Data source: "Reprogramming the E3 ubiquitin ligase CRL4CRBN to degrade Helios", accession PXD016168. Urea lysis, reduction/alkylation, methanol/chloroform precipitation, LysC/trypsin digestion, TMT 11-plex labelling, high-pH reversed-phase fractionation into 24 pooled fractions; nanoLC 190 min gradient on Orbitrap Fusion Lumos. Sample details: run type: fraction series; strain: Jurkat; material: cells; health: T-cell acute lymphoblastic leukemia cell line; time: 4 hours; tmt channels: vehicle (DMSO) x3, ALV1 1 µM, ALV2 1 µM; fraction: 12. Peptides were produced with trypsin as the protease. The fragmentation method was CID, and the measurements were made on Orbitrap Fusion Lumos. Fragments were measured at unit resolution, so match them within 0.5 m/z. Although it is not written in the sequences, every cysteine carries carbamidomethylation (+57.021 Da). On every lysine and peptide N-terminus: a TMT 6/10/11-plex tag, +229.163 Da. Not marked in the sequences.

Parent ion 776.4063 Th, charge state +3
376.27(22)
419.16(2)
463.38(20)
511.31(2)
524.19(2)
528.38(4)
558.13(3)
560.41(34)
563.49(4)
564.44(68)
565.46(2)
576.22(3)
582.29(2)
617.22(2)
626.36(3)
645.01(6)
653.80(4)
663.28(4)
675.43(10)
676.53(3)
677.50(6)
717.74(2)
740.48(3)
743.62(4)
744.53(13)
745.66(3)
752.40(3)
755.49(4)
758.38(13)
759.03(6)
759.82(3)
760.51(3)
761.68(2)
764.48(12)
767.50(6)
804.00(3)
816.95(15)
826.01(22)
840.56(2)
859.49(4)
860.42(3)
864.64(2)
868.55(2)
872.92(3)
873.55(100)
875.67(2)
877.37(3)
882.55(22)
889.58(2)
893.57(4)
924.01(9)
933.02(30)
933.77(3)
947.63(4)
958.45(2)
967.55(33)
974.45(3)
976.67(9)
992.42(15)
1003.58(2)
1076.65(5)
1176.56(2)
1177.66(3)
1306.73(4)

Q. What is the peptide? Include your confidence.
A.
1. PALDTGYETEQDTITSK [near certain]

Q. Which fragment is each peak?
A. {"376.27": "y(1) +K", "463.38": "y(2) +S", "564.44": "y(3) +T", "677.50": "y(4) +I", "893.57": "y(6) +DT", "947.63": "b(7)", "1076.65": "b(8) +E", "1177.66": "b(9) +T", "1306.73": "b(10) +E", "826.01": "b(13)++ +QDT", "882.55": "b(14)++ +I", "933.02": "b(15)++ +T", "976.67": "b(16)++ +S", "760.51": "y(5)-H2O", "1003.58": "y(7)-H2O", "816.95": "b(13)-H2O++", "873.55": "b(14)-H2O++", "924.01": "b(15)-H2O++", "967.55": "b(16)-H2O++", "992.42": "y(16)-H2O++ or y(16)-NH3++", "565.46": "y(3) M+1"}

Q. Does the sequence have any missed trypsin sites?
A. Count: 0.

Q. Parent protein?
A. Semaphorin-4D (SEMA4D, Q92854), residues 809 to 825.

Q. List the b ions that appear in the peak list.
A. b7, b8, b9, b10, b13, b14, b15 and b16.